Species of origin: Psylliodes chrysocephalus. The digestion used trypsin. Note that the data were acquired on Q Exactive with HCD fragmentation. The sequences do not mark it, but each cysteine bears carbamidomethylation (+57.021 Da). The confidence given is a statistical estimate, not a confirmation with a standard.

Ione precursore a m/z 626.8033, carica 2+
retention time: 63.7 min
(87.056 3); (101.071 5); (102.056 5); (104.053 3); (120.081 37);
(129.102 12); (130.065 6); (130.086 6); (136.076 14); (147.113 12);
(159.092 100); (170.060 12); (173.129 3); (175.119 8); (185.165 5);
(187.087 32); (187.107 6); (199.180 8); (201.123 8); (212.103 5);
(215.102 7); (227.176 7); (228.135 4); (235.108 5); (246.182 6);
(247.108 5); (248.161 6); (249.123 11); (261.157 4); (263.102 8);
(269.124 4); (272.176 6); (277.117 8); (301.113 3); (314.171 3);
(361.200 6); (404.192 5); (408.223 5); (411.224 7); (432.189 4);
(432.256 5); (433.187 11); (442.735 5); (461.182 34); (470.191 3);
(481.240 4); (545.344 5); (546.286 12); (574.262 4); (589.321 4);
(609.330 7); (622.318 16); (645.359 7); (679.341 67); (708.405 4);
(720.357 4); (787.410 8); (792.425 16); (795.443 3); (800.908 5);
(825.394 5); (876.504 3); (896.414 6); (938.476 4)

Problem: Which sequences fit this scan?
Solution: (pyro)-QYWLGPNYTK
Match confidence: confident, 99%

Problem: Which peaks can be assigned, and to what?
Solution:
imm(W)	159.092
y_6	679.341
b_3	461.182
y_7	792.425
y_5	622.318
imm(Y)	136.076
y_1-H2O	129.102
y_1	147.113
a_3	433.187
y_3	411.224
y_1-NH3	130.086
y_2	248.161
a_2	247.108
imm(Q)	101.071
internal PN	212.103
internal GPNY	432.189
b_4	574.262
y_8-NH3++	481.240
internal GPN	269.124
imm(N)	87.056

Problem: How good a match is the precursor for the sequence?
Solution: Referenced to the computed m/z of 626.8035, the error is -0.3 ppm.

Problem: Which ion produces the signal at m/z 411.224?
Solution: Peak at m/z 411.224, assigned y_3: the last 3 residues (YTK), charge 1+.

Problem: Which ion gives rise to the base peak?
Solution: The m/z 159.092 peak is imm(W), meaning the immonium ion of tryptophan.